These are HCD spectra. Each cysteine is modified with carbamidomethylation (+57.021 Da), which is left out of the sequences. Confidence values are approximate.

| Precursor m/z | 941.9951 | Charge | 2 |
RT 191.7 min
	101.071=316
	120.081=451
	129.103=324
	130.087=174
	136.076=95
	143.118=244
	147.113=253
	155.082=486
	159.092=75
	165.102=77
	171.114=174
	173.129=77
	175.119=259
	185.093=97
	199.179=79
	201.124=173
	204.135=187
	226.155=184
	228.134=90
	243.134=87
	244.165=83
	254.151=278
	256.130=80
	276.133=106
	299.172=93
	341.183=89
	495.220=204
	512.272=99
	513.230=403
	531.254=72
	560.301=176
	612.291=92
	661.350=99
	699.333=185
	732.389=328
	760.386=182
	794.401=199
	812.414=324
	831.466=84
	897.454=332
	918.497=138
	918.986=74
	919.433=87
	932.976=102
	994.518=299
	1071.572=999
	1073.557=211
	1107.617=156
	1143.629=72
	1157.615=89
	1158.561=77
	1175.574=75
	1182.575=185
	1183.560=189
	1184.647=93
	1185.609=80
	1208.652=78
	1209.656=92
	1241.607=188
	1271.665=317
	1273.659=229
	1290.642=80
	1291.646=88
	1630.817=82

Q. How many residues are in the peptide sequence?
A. 20 amino acid residues.

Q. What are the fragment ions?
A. 147.113 -> y1 +K, 204.135 -> y2 +G, 560.301 -> y6, 661.350 -> y7 +T, 732.389 -> y8 +A, 1071.572 -> y11 +PEI, 1184.647 -> y12 +L, 1271.665 -> y13 +S, 155.082 -> b2 +PG, 254.151 -> b3 +V, 341.183 -> b4 +S, 513.230 -> b6 +GD, 612.291 -> b7 +V, 699.333 -> b8 +S, 812.414 -> b9 +L, 129.103 -> y1-H2O, 130.087 -> y1-NH3, 495.220 -> b6-H2O, 794.401 -> b9-H2O, 226.155 -> a3, 932.976 -> prec-H2O++, 143.118 -> internal GL-CO, 171.114 -> internal GL, 173.129 -> internal SL-CO, 201.124 -> internal SL, 228.134 -> internal GGL, 243.134 -> internal EI, 512.272 -> internal PEIAT

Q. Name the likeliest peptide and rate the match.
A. PGVSGDVSLPEIATGGLEGK
Confidence in the match: near certain, 99%

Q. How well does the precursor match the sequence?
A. Theoretical m/z 941.9915; mass error +3.9 ppm.